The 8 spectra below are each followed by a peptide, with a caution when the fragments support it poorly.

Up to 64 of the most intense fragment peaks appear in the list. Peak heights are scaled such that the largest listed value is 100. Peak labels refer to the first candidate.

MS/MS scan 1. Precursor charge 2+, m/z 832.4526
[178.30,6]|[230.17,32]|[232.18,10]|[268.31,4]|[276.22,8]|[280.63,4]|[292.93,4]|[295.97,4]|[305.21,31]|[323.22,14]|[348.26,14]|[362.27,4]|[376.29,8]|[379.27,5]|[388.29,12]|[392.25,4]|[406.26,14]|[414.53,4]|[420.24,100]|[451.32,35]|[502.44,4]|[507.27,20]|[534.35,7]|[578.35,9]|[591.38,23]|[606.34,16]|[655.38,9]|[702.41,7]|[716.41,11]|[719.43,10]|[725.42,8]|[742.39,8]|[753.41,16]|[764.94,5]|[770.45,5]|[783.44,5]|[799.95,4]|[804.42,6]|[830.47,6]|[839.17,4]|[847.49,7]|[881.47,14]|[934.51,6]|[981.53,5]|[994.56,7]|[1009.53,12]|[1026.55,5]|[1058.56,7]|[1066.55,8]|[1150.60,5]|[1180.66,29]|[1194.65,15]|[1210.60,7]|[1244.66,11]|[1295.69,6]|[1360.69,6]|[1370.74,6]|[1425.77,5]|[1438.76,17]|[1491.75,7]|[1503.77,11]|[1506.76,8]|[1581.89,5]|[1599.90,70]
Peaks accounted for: {"305.21": "tag ion", "392.25": "a_1", "420.24": "b_1", "451.32": "y_1", "507.27": "b_2", "534.35": "y_2-CH4SO", "578.35": "a_3", "591.38": "y_3-CH4SO", "606.34": "b_3", "655.38": "y_3", "719.43": "y_4-CH4SO", "725.42": "a_4", "753.41": "b_4", "783.44": "y_4", "847.49": "y_5-CH4SO", "881.47": "b_5", "981.53": "a_6", "994.56": "y_6-CH4SO", "1009.53": "b_6", "1058.56": "y_6", "1066.55": "b_7", "1180.66": "y_8-CH4SO", "1244.66": "y_8"}
Call: (tmtpro)-N(deam)SVFQQGM(ox)K(tmtpro) (very high)
Share of listed intensity explained: 51%

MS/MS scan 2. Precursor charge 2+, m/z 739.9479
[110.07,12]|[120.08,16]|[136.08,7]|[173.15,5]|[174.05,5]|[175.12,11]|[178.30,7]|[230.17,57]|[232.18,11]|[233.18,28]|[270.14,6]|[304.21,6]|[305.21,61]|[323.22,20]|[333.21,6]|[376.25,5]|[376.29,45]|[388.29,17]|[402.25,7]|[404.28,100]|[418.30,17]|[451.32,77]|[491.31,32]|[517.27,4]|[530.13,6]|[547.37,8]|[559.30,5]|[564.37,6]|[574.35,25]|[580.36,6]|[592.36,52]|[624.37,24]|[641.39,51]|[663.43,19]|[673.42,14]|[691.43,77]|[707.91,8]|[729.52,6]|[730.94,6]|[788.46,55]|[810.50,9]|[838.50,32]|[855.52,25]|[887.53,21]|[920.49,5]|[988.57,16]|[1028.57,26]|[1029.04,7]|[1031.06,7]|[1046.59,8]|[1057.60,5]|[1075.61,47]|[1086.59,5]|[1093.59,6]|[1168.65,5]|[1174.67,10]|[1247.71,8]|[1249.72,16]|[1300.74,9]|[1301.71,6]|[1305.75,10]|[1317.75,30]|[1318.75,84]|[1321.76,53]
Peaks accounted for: {"120.08": "Imm-F", "305.21": "tag ion", "376.29": "a_1", "404.28": "b_1", "451.32": "y_1", "491.31": "b_2", "564.37": "a_3", "574.35": "b_3-H2O", "592.36": "b_3", "624.37": "y_2-NH3", "641.39": "y_2", "663.43": "a_4", "673.42": "b_4-H2O", "691.43": "b_4", "730.94": "parent-H2O++", "788.46": "y_3", "810.50": "a_5", "838.50": "b_5", "887.53": "y_4", "988.57": "y_5", "1028.57": "b_6", "1057.60": "y_6-H2O", "1075.61": "y_6"}
Call: (tmtpro)-VSTVFW(kyn)K(tmtpro) (high)
Share of listed intensity explained: 59%

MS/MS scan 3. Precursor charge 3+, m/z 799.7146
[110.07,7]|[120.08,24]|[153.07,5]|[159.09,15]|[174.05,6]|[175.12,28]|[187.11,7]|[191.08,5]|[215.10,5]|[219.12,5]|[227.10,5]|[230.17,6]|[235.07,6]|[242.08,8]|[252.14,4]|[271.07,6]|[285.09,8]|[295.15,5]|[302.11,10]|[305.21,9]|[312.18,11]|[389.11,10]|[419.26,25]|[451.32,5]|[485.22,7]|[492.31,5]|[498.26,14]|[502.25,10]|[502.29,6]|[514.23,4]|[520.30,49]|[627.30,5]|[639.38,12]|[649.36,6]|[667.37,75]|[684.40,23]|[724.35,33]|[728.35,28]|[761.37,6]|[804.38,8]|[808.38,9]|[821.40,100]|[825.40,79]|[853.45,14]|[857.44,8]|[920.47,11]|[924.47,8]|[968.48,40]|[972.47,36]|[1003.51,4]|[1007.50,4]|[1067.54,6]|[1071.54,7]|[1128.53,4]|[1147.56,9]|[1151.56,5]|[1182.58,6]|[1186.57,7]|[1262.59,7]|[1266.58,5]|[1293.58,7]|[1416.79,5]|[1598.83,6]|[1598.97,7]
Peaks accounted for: {"110.07": "Imm-H", "120.08": "Imm-F", "159.09": "Imm-W", "175.12": "y_1", "187.11": "DV-CO internal", "215.10": "DV internal", "227.10": "PE internal", "235.07": "SM(ox) internal", "295.15": "y_2-NH3", "305.21": "tag ion", "312.18": "y_2", "419.26": "b_1", "492.31": "a_2", "498.26": "y_3", "502.29": "b_2-H2O", "520.30": "b_2", "627.30": "y_4", "639.38": "a_3", "649.36": "b_3-H2O", "667.37": "b_3", "724.35": "y_5", "804.38": "y_6-NH3", "821.40": "y_6", "857.44": "b_4", "920.47": "y_7", "972.47": "b_5", "1003.51": "y_8-CH4SO", "1071.54": "b_6", "1147.56": "y_10-CH4SO", "1186.57": "b_7", "1262.59": "y_11-CH4SO"}
Call: (tmtpro)-NTFW(kyn)DVDGSM(ox)VPPEWHR (low); or (tmtpro)-NTFWDVDGSM(ox)VPPEW(kyn)HR (very low)
Same sequence; the site is what is uncertain.

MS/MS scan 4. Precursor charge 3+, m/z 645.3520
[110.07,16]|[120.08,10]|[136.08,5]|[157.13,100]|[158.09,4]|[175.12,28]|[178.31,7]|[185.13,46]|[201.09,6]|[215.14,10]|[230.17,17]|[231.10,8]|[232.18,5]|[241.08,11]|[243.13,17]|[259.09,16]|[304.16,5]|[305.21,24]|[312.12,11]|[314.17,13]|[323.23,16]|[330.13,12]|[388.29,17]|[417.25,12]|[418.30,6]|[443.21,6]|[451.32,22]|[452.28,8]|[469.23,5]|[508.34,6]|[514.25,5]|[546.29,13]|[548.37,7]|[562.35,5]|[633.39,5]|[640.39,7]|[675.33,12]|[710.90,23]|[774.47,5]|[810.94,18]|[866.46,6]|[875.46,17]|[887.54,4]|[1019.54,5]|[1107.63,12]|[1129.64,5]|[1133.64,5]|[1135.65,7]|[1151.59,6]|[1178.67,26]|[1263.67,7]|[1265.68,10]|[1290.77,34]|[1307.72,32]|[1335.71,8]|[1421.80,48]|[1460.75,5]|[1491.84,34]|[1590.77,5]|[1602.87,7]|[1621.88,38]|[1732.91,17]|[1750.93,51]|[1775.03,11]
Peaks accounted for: {"157.13": "a_2", "158.09": "y_1-NH3", "175.12": "y_1", "185.13": "b_2", "201.09": "EA internal", "215.14": "LE-CO internal", "231.10": "EE-CO internal", "241.08": "EE-H2O internal", "243.13": "LE internal", "259.09": "EE internal", "304.16": "y_2", "305.21": "tag ion", "312.12": "EEA-H2O internal", "314.17": "b_3", "330.13": "EEA internal", "417.25": "y_3", "443.21": "b_4", "514.25": "b_5", "546.29": "y_4", "562.35": "K(tmtpro)E internal", "633.39": "EAK(tmtpro) internal", "675.33": "y_5", "710.90": "y_9++", "810.94": "y_11++", "866.46": "y_12-H2O++", "875.46": "y_12++", "1107.63": "y_6", "1178.67": "y_7", "1307.72": "y_8", "1491.84": "y_10", "1602.87": "y_11-H2O"}
Call: ALEEALEAK(tmtpro)EELER (very high)
Share of listed intensity explained: 56%

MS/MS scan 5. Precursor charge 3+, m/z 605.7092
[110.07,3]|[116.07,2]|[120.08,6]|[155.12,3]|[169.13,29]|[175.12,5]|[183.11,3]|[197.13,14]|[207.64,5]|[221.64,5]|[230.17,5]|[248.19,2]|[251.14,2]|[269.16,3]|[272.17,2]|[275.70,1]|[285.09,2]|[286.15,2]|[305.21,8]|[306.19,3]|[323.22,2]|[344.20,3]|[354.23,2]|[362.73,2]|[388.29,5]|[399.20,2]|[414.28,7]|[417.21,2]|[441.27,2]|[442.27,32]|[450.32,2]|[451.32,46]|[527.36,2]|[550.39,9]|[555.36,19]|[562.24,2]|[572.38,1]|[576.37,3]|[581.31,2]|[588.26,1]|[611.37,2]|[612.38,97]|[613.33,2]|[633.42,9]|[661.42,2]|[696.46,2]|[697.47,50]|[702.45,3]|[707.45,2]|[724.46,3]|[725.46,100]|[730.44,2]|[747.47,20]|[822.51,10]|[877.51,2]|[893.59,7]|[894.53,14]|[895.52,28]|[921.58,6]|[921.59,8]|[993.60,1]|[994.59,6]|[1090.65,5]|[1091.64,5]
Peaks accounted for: {"110.07": "Imm-H", "120.08": "Imm-F", "155.12": "T(-h2o)V-CO internal", "169.13": "PV-CO internal", "183.11": "T(-h2o)V internal", "197.13": "PV internal", "221.64": "b_1++", "275.70": "y_2++", "305.21": "tag ion", "344.20": "PVF internal", "354.23": "b_4-H2O++", "414.28": "a_1", "442.27": "b_1", "451.32": "y_1", "527.36": "a_2", "550.39": "y_2", "555.36": "b_2", "612.38": "b_3", "633.42": "y_3", "697.47": "a_4", "707.45": "b_4-H2O", "725.46": "b_4", "730.44": "y_4-NH3", "747.47": "y_4", "822.51": "b_5", "877.51": "y_5-NH3", "893.59": "a_6", "894.53": "y_5", "921.58": "b_6", "993.60": "y_6", "1090.65": "y_7"}
Call: (tmtpro)-HLGLPVFNT(-h2o)VK(tmtpro) (high)
Share of listed intensity explained: 81%

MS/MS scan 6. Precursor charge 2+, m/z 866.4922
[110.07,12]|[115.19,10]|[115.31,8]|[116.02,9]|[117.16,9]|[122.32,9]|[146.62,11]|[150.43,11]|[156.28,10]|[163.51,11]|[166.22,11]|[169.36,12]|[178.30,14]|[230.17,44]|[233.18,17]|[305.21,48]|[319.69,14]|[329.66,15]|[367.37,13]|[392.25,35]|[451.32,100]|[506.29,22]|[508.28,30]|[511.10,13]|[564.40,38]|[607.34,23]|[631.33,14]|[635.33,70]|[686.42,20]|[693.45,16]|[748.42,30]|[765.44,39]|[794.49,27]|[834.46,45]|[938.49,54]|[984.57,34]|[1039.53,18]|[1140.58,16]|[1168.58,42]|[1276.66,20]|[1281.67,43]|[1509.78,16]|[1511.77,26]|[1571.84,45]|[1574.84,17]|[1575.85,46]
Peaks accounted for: {"305.21": "tag ion", "392.25": "b_1", "451.32": "y_1", "506.29": "b_2", "564.40": "y_2", "607.34": "a_3", "635.33": "b_3", "693.45": "y_3", "748.42": "b_4", "794.49": "y_4", "938.49": "b_5", "984.57": "y_5", "1039.53": "b_6", "1168.58": "b_7", "1281.67": "b_8"}
Call: (tmtpro)-SNELW(kyn)TEIK(tmtpro) (high)
Share of listed intensity explained: 51%

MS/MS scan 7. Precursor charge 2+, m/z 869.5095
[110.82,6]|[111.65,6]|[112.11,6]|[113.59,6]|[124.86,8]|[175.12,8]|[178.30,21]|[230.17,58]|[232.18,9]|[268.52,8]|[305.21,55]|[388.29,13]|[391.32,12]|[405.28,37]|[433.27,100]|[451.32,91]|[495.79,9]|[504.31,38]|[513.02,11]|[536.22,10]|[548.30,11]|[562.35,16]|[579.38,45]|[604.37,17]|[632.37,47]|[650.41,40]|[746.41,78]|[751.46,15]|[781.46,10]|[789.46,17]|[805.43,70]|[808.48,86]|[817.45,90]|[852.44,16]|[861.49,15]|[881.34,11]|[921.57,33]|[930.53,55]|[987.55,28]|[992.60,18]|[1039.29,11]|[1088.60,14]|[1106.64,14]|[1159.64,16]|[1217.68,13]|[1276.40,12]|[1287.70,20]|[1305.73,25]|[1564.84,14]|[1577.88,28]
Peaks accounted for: {"305.21": "tag ion", "405.28": "a_1", "433.27": "b_1", "451.32": "y_1", "504.31": "b_2", "562.35": "y_2-NH3", "579.38": "y_2", "604.37": "a_3", "632.37": "b_3", "650.41": "y_3", "746.41": "b_4", "751.46": "y_4", "789.46": "a_5", "808.48": "y_5", "817.45": "b_5", "921.57": "y_6", "930.53": "b_6", "987.55": "b_7", "992.60": "y_7", "1088.60": "b_8", "1106.64": "y_8", "1159.64": "b_9", "1217.68": "y_9-NH3", "1287.70": "b_10", "1305.73": "y_10"}
Call: (tmtpro)-QAQNALGTAQK(tmtpro) (very high)
Share of listed intensity explained: 72%

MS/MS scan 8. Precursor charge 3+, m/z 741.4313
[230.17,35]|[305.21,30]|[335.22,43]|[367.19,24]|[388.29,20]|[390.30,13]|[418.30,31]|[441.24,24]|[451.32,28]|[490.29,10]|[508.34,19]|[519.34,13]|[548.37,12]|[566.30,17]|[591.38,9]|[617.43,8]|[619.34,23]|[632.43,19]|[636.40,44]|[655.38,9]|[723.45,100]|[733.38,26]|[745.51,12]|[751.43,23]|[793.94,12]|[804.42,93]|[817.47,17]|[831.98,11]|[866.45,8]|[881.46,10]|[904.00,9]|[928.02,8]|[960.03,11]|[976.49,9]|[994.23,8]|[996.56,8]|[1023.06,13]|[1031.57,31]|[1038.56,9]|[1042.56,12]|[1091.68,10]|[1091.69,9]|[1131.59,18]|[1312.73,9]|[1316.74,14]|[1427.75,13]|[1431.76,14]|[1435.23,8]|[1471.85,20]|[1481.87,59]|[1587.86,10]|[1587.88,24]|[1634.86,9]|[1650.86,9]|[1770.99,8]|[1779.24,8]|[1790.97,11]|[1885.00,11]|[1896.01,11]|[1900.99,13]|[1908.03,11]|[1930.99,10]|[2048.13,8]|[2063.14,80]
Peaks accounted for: {"305.21": "tag ion", "390.30": "a_1", "418.30": "b_1", "451.32": "y_1", "519.34": "b_2", "566.30": "y_9++", "632.43": "b_3", "636.40": "y_4", "745.51": "b_4", "751.43": "y_5", "793.94": "b_11++", "866.45": "y_6", "1091.69": "b_6", "1131.59": "y_9", "1471.85": "b_10"}
Call: (tmtpro)-ITLLW(kyn)RPPADDGGAK(tmtpro) (high)
Share of listed intensity explained: 24%

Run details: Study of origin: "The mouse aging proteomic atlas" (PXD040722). Origin (species): Mus musculus. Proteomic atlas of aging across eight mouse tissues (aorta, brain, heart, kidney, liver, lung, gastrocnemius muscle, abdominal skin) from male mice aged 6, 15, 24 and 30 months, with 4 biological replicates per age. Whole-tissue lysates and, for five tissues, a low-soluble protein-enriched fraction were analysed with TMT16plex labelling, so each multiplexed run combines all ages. The enzyme used for digestion was trypsin. The data come from Orbitrap Fusion Lumos.